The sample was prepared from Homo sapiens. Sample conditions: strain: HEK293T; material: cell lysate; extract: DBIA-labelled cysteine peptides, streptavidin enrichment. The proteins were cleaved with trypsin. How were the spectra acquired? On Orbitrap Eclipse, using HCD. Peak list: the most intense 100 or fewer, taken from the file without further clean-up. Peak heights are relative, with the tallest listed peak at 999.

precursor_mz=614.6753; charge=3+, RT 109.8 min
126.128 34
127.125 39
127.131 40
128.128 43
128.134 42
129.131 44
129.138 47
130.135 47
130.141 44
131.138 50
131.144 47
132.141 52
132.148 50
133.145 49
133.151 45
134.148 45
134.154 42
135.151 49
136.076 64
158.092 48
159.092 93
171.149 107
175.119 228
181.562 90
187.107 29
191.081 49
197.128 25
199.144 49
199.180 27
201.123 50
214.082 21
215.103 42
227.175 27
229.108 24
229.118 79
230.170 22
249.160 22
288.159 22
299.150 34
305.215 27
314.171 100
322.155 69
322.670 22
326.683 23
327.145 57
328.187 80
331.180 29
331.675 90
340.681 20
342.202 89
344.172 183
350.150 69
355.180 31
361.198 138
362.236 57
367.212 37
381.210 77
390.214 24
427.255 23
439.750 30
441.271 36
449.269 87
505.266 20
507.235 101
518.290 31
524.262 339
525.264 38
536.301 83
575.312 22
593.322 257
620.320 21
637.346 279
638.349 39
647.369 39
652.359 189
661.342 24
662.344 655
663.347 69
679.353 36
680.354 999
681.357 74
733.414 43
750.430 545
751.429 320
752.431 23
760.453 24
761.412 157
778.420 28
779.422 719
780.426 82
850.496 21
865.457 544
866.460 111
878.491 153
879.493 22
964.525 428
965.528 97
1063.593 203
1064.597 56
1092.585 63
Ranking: {"[TMTpro]-GSSGSVVVDLLYWR": "99%"}
Elemental formula: C78[13C]7H133N19[15N]2O24
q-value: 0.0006
From protein: Isoform B of Reticulon-4 (RTN4, Q9NQC3-2)
Assigned peaks: 175.119 y1 | 361.198 y2 | 524.262 y3 | 637.346 y4 | 750.430 y5 | 865.457 y6 | 964.525 y7 | 1063.593 y8 | 362.236 b1 | 449.269 b2 | 536.301 b3 | 593.322 b4 | 680.354 b5 | 779.422 b6 | 878.491 b7 | 1092.585 b9 | 158.092 y1-NH3 | 344.172 y2-NH3 | 507.235 y3-NH3 | 620.320 y4-NH3 | 518.290 b3-H2O | 575.312 b4-H2O | 662.344 b5-H2O | 761.412 b6-H2O | 652.359 a5 | 751.429 a6 | 850.496 a7 | 1064.597 a9 | 171.149 int. VV-CO | 187.107 int. SV | 199.144 int. VV | 199.180 int. LL-CO | 201.123 int. DL-CO | 215.103 int. VD | 227.175 int. LL | 229.118 int. DL | 314.171 int. VVD | 322.155 int. YW-CO | 328.187 int. VDL | 342.202 int. DLL | 350.150 int. YW | 427.255 int. VVDL | 441.271 int. VDLL | 505.266 int. DLLY | 136.076 immonium Y | 159.092 immonium W | 305.215 tag ion | 126.128 reporter ion | 127.125 reporter ion | 127.131 reporter ion | 128.128 reporter ion | 128.134 reporter ion | 129.131 reporter ion | 129.138 reporter ion | 130.135 reporter ion | 130.141 reporter ion | 131.138 reporter ion | 131.144 reporter ion | 132.141 reporter ion | 132.148 reporter ion | 133.145 reporter ion | 133.151 reporter ion | 134.148 reporter ion | 134.154 reporter ion | 135.151 reporter ion | 525.264 y3+i | 638.349 y4+i | 663.347 b5-H2O+i | 681.357 b5+i | 752.431 a6+i | 780.426 b6+i | 866.460 y6+i | 879.493 b7+i | 965.528 y7+i